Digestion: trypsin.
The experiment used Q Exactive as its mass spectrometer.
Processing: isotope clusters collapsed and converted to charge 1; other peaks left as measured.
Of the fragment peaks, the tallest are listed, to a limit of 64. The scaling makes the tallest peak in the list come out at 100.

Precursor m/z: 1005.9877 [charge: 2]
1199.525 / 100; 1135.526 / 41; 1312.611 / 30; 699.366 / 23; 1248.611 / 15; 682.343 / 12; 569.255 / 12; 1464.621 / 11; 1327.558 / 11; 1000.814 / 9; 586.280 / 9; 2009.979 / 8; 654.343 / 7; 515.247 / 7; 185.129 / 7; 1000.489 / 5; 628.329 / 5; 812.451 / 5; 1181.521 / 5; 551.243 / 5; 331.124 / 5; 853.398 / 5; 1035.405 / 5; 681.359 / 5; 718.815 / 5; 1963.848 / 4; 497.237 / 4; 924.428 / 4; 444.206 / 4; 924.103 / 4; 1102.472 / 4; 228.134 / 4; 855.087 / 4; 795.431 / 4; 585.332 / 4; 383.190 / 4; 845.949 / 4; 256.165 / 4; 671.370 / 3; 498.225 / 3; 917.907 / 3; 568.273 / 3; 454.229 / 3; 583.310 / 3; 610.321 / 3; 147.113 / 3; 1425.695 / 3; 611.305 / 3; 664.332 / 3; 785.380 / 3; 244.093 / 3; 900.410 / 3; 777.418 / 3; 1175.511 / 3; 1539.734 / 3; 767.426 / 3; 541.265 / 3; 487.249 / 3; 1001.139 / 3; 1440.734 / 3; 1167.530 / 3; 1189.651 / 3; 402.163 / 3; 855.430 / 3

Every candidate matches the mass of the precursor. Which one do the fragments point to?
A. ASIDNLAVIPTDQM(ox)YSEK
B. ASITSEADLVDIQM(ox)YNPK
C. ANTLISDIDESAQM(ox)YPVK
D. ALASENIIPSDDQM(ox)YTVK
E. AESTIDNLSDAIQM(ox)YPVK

ALASENIIPSDDQM(ox)YTVK, candidate D. Per candidate, the matched b and y ions number 1 for A, 1 for B, 1 for C, 13 for D and 1 for E.

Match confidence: confident, 99%
Peak annotations: y1 = 147.113, y6 = 785.380, y7 = 900.410, y9 = 1102.472, y10 = 1199.525, y11 = 1312.611, y12 = 1425.695, y13 = 1539.734, b2 = 185.129, b3 = 256.165, b6 = 586.280, b7 = 699.366, b8 = 812.451, y10-CH4SO = 1135.526, y10-H2O = 1181.521, y11-CH4SO = 1248.611, b5-H2O = 454.229, b6-H2O = 568.273, b6-NH3 = 569.255, b7-H2O = 681.359, b7-NH3 = 682.343, b8-NH3 = 795.431, a7 = 671.370, NI internal = 228.134, EN internal = 244.093, SEN internal = 331.124, ASEN internal = 402.163, SENI internal = 444.206